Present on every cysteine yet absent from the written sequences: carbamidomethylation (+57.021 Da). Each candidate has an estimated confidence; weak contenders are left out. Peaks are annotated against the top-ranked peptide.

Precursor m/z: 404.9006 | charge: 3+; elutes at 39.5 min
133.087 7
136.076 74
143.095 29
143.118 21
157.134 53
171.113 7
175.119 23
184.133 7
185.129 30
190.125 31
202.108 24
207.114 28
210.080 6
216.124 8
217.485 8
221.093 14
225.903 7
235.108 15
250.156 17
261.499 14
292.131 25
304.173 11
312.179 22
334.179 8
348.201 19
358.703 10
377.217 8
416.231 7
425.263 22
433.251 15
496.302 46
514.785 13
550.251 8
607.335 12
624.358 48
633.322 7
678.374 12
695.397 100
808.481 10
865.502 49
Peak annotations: 175.119 y1 +R; 312.179 y2 +H; 425.263 y3 +L; 496.302 y4 +A; 624.358 y5 +Q; 695.397 y6 +A; 348.201 y6 2+; 808.481 y7 +I; 865.502 y8 +G; 433.251 y8 2+; 514.785 y9 2+ +Y; 185.129 b2 +IA; 607.335 y5-NH3; 304.173 y5-NH3 2+; 678.374 y6-NH3; 157.134 a2; 143.118 GI-CO internal; 171.113 GI internal; 207.114 AY-CO internal; 221.093 YG internal; 235.108 AY internal; 292.131 AYG internal; 334.179 YGI internal; 136.076 imm(Y)
Interpretation: IAYGIAQALHR (confidence 0.99)
PTMs: none | Chemical formula: C55H89N17O14 | Monoisotopic mass: 1211.6775 Da | Backbone bonds with an ion: 9 of 10 | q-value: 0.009 | Neutral mass: 1211.680 Da | Order not shown by the fragments: I1-A2

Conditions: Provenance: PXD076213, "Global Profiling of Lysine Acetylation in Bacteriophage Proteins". SDS lysis with sonication, acetone precipitation, solubilisation in urea, RapiGest or deoxycholate, reduction and alkylation, trypsin digestion, C18 desalting, PTMScan acetyl-lysine immunoaffinity enrichment, LC-MS/MS on a Q Exactive HF. Protein digestion was performed with trypsin. The mass spectrometer used was Q Exactive HF, with HCD as the fragmentation method.